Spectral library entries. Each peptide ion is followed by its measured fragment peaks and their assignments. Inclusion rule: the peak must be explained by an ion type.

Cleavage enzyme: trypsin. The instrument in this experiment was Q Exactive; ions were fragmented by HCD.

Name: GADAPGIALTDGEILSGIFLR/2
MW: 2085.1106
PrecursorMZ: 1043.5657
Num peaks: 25
185.128 7 internal IA
187.071 4 internal AD
201.125 5 internal LS
226.119 7 internal APG
242.149 7 internal GIA
244.093 55 b3
268.166 49 internal PGI
287.136 7 a4
315.130 7 b4
339.205 42 internal APGI
341.145 7 internal DAPG
435.269 17 y3
451.194 6 b6-H2O
452.284 7 internal PGIAL
605.377 6 y5
692.407 26 y6
805.490 27 y7
918.579 31 y8
1104.641 100 y10
1219.664 39 y11
1320.719 57 y12
1433.805 48 y13
1504.841 66 y14
1771.996 10 y17
1773.006 21 y17 iso1
Probability correct: 0.99

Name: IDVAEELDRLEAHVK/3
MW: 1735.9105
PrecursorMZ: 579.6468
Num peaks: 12
201.124 58 a2
228.172 11 y2-H2O
229.119 95 b2
246.182 48 y2
300.154 100 internal VAE
383.242 17 y3
454.276 14 y4
605.337 14 y10^2+
669.861 13 y11^2+
705.376 45 y12^2+
754.910 17 y13^2+
812.422 21 y14^2+
Probability correct: 0.99

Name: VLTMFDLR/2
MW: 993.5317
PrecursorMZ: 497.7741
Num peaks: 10
185.165 41 a2
213.160 13 b2
271.177 7 y2-NH3
288.204 100 y2
296.198 5 b3-H2O
403.230 4 y3
550.304 5 y4
681.340 13 y5
782.393 43 y6
895.479 6 y7
Probability correct: 0.99